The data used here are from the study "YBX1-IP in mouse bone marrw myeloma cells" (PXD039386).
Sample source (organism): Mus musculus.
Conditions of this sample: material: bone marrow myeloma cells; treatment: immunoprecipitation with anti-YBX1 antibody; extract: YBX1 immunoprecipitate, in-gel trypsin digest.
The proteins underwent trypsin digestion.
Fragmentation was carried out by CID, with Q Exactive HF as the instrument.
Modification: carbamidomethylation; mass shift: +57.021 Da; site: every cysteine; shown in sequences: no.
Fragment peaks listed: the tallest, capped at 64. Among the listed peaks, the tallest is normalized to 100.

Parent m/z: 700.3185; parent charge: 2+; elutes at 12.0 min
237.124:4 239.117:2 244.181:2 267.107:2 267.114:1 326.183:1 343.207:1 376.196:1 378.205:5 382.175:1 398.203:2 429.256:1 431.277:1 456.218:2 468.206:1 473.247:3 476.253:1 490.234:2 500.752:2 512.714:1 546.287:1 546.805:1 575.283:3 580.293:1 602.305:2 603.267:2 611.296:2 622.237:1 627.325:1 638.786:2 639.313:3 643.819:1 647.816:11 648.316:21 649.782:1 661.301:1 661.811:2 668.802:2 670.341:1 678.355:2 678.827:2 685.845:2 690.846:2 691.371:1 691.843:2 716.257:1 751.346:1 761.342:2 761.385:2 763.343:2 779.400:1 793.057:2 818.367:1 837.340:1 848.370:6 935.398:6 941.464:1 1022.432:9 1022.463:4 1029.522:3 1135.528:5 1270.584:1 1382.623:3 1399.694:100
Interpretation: TYLSSSCQPSNR
Probability: 0.99
Formula: C56H90N18O22S; Cleavages seen: 8 of 11; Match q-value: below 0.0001; Organism: Mus musculus; Measured neutral mass: 1398.622 Da; Order not fixed by the main ion series: C7-Q8, S10-R12
What each peak is:
237.124 4 a(2)
239.117 2 unassigned
244.181 2 unassigned
267.107 2 unassigned
267.114 1 unassigned
326.183 1 unassigned
343.207 1 unassigned
376.196 1 y(3)
378.205 5 b(3)
382.175 1 unassigned
398.203 2 unassigned
429.256 1 unassigned
431.277 1 unassigned
456.218 2 y(4)-NH3
468.206 1 y(8)++
473.247 3 y(4)
476.253 1 unassigned
490.234 2 unassigned
500.752 2 unassigned
512.714 1 unassigned
546.287 1 unassigned
546.805 1 unassigned
575.283 3 unassigned
580.293 1 unassigned
602.305 2 unassigned
603.267 2 unassigned
611.296 2 unassigned
622.237 1 unassigned
627.325 1 unassigned
638.786 2 unassigned
639.313 3 unassigned
643.819 1 unassigned
647.816 11 unassigned
648.316 21 unassigned
649.782 1 y(11)++
661.301 1 unassigned
661.811 2 unassigned
668.802 2 unassigned
670.341 1 unassigned
678.355 2 unassigned
678.827 2 unassigned
685.845 2 unassigned
690.846 2 unassigned
691.371 1 unassigned
691.843 2 unassigned
716.257 1 unassigned
751.346 1 unassigned
761.342 2 y(6)
761.385 2 unassigned
763.343 2 unassigned
779.400 1 unassigned
793.057 2 unassigned
818.367 1 unassigned
837.340 1 unassigned
848.370 6 y(7)
935.398 6 y(8)
941.464 1 unassigned
1022.432 9 y(9)
1022.463 4 unassigned
1029.522 3 unassigned
1135.528 5 y(10)
1270.584 1 unassigned
1382.623 3 unassigned
1399.694 100 unassigned